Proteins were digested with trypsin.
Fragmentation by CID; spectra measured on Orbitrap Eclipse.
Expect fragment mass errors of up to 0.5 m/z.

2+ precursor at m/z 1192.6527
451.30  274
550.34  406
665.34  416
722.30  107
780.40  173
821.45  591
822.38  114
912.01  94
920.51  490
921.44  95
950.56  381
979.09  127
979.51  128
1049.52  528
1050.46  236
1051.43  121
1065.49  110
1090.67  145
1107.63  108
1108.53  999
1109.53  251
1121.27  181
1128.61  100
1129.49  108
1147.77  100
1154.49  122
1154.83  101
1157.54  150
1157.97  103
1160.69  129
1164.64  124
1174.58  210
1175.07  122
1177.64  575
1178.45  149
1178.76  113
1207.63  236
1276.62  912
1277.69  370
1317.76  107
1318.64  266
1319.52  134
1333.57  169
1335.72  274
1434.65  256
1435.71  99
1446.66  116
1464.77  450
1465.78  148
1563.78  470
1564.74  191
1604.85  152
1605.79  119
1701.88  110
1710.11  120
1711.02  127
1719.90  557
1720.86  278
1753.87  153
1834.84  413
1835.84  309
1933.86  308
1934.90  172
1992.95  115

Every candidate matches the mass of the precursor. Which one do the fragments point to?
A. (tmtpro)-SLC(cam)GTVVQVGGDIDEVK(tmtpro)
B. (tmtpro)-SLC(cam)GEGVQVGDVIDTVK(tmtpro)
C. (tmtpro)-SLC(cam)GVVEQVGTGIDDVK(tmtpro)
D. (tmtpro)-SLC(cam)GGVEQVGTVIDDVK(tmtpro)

Pick C, (tmtpro)-SLC(cam)GVVEQVGTGIDDVK(tmtpro).

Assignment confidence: confident, 99%
Peak identities: 451.30 -> y1, 550.34 -> y2, 665.34 -> y3 or b3, 722.30 -> b4, 780.40 -> y4, 821.45 -> b5, 822.38 -> b5 13C, 920.51 -> b6, 921.44 -> b6 13C, 950.56 -> y6, 1049.52 -> b7, 1050.46 -> b7 13C, 1108.53 -> y8, 1109.53 -> y8 13C, 1177.64 -> b8, 1178.45 -> b8 13C, 1207.63 -> y9, 1276.62 -> b9, 1277.69 -> b9 13C, 1317.76 -> y10-H2O, 1318.64 -> y10-NH3, 1319.52 -> y10-NH3 13C, 1333.57 -> b10, 1335.72 -> y10, 1434.65 -> b11, 1435.71 -> b11 13C, 1446.66 -> y11-H2O, 1464.77 -> y11, 1465.78 -> y11 13C, 1563.78 -> y12, 1564.74 -> y12 13C, 1604.85 -> b13, 1605.79 -> b13 13C, 1701.88 -> b14-H2O or y14-H2O, 1719.90 -> y14, 1720.86 -> y14 13C, 1834.84 -> b15, 1835.84 -> b15 13C, 1933.86 -> b16, 1934.90 -> b16 13C, 1992.95 -> y16